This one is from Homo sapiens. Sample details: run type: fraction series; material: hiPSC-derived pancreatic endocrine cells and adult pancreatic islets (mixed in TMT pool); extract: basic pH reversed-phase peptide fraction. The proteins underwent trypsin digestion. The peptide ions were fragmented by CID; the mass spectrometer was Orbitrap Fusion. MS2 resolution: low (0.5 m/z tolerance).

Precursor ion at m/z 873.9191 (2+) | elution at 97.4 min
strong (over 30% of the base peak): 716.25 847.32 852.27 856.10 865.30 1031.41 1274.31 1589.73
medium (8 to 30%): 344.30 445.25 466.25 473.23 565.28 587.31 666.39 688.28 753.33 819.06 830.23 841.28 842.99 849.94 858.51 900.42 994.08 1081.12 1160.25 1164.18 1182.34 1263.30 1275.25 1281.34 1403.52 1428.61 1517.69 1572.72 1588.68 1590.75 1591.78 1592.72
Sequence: [TMT6plex]-NENEMFSTVFSGR
Confidence: 99%
Other contenders: none found
PTMs: a TMT 6/10/11-plex tag on the N-terminus; Monoisotopic mass: 1745.8246 Da; Mass error: -0.5 ppm; Bonds covered: 11 of 12; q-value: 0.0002; From protein: V-type proton ATPase 116 kDa subunit a 1 (ATP6V0A1, Q93050); Residues the ladder does not order: S11-G12
What each peak is:
344.30 b1
445.25 a2
466.25 y4
473.23 b2
565.28 y5
587.31 b3
666.39 y6
688.28 a4
716.25 b4
753.33 y7
830.23 b5-17
847.32 b5
865.30 prec-18(2+)
900.42 y8
1031.41 y9
1160.25 y10
1182.34 b8
1274.31 y11
1275.25 y11 M+1
1281.34 b9
1403.52 y12
1428.61 b10
1572.72 b12